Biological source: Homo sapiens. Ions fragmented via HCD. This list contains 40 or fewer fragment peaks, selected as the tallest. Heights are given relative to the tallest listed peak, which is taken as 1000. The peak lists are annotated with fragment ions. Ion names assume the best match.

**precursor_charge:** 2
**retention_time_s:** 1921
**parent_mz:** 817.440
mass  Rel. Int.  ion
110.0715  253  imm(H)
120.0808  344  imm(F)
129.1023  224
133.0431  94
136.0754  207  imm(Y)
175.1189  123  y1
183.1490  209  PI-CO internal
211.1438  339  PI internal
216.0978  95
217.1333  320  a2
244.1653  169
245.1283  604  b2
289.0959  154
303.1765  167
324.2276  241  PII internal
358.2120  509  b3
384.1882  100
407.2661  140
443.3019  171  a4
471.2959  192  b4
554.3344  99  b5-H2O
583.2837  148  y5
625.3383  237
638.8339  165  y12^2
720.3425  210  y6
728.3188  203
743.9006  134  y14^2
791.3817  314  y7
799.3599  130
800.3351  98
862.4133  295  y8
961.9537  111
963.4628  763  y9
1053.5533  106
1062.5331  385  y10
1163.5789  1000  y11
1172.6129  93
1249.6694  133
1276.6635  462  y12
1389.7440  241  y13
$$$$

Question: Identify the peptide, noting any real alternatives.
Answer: FPIITVTAAHSGTYR (0.99)